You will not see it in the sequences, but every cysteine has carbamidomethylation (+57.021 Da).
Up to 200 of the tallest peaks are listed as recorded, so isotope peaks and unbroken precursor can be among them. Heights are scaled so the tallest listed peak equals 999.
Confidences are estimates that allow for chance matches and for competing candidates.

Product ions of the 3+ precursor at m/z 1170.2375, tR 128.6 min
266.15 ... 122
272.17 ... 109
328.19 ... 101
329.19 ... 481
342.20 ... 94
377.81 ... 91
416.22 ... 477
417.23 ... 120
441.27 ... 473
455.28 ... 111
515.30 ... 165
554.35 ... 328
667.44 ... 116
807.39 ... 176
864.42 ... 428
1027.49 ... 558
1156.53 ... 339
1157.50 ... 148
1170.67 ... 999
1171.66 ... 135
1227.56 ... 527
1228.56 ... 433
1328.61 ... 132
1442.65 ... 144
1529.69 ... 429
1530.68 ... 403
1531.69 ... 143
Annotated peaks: 272.17 -> y2 +PR; 329.19 -> y3 +G; 416.22 -> y4 +S; 515.30 -> y5 +V; 807.39 -> y7 +EY; 864.42 -> y8 +G; 1027.49 -> y9 +Y; 1156.53 -> y10 +E; 1227.56 -> y11 +A; 1328.61 -> y12 +T; 1442.65 -> y13 +N; 1529.69 -> y14 +S; 441.27 -> b4; 554.35 -> b5 +L; 667.44 -> b6 +I; 328.19 -> internal IVD; 342.20 -> internal DLI; 417.23 -> y4 13C; 1228.56 -> y11 13C; 1530.68 -> y14 13C; 1531.69 -> y14 13C2
First choice: LIVDLIYEGGIANMNYSISNTAEYGEYVSGPR
Confidence: 90%
Modifications: none | Chemical formula: C156H238N38O52S | Monoisotopic mass: 3507.6868 Da | Error: +1.1 ppm | Explained intensity: 79% | Cleavages seen: 15 of 31 | Protein match: Ketol-acid reductoisomerase (NADP(+)) (ilvC, A1B2W3) | Residues: 234-265 | Measured neutral mass: 3507.691 Da | Order not fixed by the main ion series: L1-D4, Y7-I18, E26-Y27, P31-R32

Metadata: Taxonomy: Paracoccus denitrificans PD1222. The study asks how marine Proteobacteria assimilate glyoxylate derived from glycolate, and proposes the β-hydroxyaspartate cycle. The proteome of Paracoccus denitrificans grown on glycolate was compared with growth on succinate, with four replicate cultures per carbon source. Proteolysis was carried out with trypsin. Run on Q Exactive.